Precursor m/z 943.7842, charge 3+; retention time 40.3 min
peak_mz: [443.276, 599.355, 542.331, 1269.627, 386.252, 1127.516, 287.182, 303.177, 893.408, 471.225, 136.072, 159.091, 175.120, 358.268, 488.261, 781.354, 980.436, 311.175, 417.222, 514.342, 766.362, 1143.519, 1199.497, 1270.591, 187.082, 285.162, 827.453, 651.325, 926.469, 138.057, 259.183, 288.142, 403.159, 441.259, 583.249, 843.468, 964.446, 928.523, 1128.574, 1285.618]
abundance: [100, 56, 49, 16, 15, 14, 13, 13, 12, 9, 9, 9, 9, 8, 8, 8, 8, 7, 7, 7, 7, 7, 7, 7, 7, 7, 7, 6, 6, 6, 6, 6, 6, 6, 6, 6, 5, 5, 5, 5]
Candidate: (+144.10)-AAVGVGPM(+15.99)TWDDTVAAYAQNYANQR
How sure: probable
Runners-up: (+144.10)-AAVGVGPMTW(+15.99)DDTVAAYAQNYANQR - outside chance
Localization is not certain.
Modified residues: an iTRAQ 4-plex tag on the N-terminus and oxidation on M8 | Formula: C120[13C]3H185N34[15N]O40S | Theoretical neutral mass: 2828.3310 Da | Mass error: -0.1 ppm | Intensity explained: 58% | Cleavages seen: 13 of 24 | Protein match: Pathogenesis-related protein 1 (COLO4_17813, A0A1R3JBH6) | Location: 40-64 | Taxon: Corchorus olitorius | Observed mass: 2828.331 Da | Residues the ladder does not order: A1-A2, V5-G6, P7-M8, T9-A16, Q19-N20
Interpreted peaks for the first candidate:
mz,ion
443.276,b4
599.355,b6
386.252,b3
1127.516,y9
287.182,b2
303.177,y2
893.408,y7
471.225,y4-NH3
159.091,immonium W
175.120,y1
488.261,y4
417.222,y3
651.325,y5
403.159,int(TWD)
843.468,b8
964.446,y8

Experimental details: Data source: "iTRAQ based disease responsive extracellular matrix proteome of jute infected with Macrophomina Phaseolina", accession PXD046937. organism=Corchorus olitorius. Peptides were generated by digestion with trypsin. Data were collected on TripleTOF 6600.